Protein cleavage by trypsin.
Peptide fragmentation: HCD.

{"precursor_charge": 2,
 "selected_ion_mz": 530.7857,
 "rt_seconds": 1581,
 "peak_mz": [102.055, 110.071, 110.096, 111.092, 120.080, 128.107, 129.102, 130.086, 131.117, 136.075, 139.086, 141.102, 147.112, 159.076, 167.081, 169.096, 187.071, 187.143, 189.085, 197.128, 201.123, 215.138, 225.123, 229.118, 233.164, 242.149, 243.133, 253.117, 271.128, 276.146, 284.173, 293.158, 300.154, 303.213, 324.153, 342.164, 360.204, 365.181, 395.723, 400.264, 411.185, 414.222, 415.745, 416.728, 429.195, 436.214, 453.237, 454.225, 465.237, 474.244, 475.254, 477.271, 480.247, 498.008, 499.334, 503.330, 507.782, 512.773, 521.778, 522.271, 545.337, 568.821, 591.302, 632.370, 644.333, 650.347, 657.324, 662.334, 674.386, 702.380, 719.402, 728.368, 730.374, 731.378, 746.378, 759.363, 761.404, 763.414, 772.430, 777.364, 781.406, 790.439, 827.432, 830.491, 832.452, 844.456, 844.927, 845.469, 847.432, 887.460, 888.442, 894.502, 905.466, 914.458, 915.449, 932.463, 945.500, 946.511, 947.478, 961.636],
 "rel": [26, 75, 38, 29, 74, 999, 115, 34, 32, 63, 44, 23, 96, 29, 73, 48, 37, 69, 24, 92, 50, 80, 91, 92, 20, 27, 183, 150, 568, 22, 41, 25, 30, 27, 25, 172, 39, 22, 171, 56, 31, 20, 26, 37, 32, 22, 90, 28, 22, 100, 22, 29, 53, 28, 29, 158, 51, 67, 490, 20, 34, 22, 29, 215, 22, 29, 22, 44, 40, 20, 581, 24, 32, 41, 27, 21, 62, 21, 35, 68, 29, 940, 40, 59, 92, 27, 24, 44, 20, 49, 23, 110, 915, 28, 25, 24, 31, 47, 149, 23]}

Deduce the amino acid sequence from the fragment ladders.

From precursor m/z 530.7857 and charge 2+, the neutral mass comes to 1059.557 Da.

Reading from the C-terminal end, the y series starts at water plus a proton (19.018):
y1 147.112: +128.094 = K
y2 303.213: +156.101 = R
y4 503.330: +200.117 = a gap (could be L/I + S, or T + V, in either order)
y5 632.370: +129.040 = E
y6 719.402: +87.032 = S
y7 790.439: +71.037 = A
y8 905.466: +115.027 = D
Delta (MH+ - last y): 155.10 = L/I with the terminal +42.01

b ladder as read from the N-terminus, with a proton (1.007) as the base:
b ion 271.128: +270.121 = a stretch of undetermined residues
b ion 342.164: +71.036 = A
b ion 429.195: +87.031 = S
b ion 914.458: +485.263 = a stretch of undetermined residues
Remaining mass between the last b ion and MH+ - H2O: 128.10 = K

The steps fix (+42.01)-LDASE{200.117}RK, where a mass stands for residues that they leave open. Leu and Ile weigh the same, so both are written L.

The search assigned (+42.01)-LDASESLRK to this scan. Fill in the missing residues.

200.117 Da is SL, whose residues add up to 200.116.
Its calculated mass is 1059.556 Da, and the precursor gives 1059.557.

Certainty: 0.99
Annotated peaks: [(102.055, "Imm-E"), (128.107, "a1"), (129.102, "y1-H2O"), (130.086, "y1-NH3"), (147.112, "y1"), (159.076, "int(AS)"), (187.071, "int(DA)"), (201.123, "int(SL)"), (243.133, "a2"), (253.117, "b2-H2O"), (271.128, "b2"), (303.213, "y2"), (324.153, "b3-H2O"), (342.164, "b3"), (360.204, "y6++"), (395.723, "y7++"), (411.185, "b4-H2O"), (429.195, "b4"), (453.237, "y8++"), (503.330, "y4"), (521.778, "p-H2O++"), (522.271, "p-NH3++"), (632.370, "y5"), (702.380, "y6-NH3"), (719.402, "y6"), (772.430, "y7-H2O"), (790.439, "y7"), (887.460, "y8-H2O"), (888.442, "y8-NH3"), (905.466, "y8"), (914.458, "b8")]